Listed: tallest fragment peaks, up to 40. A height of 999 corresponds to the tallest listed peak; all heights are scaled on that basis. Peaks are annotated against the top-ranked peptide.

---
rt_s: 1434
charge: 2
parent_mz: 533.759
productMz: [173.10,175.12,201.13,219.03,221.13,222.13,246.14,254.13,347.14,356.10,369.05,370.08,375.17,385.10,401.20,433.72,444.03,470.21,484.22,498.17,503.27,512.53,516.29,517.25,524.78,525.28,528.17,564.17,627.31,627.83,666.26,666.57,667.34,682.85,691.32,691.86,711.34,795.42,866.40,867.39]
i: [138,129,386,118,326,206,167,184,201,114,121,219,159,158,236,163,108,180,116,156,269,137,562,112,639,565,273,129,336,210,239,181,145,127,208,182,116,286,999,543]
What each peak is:
175.12,y1 +R
246.14,y2 +A
375.17,y3 +E
503.27,y4 +Q
666.26,y5 +Y
795.42,y6 +E
866.40,y7 +A
433.72,y7^2
484.22,y8^2 +T
201.13,b2 +VT
401.20,b4 +AE
564.17,b5 +Y
254.13,b3-18
173.10,a2
524.78,precursor-18^2
867.39,y7 13C
Plausible peptides:
#1 VTAEYQEAR, 99%
Modified residues: none; Monoisotopic mass: 1065.5091 Da; Bond coverage: 8 of 8; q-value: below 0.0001; Organism: Prymnesium parvum; Observed mass: 1065.503 Da; Order taken from the database: none

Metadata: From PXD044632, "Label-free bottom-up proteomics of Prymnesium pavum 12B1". Source organism: Prymnesium parvum. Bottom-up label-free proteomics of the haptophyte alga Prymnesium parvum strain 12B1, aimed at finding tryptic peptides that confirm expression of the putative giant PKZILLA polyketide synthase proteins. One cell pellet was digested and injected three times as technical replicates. Sample conditions: strain: 12B1; material: lyophilized cell pellet; extract: tryptic peptides (urea/SDS lysate). Digestion of the proteins employed trypsin. The fragmentation method was CID, and the measurements were made on Orbitrap Fusion. Low-resolution MS/MS; allow 0.5 m/z on fragment masses.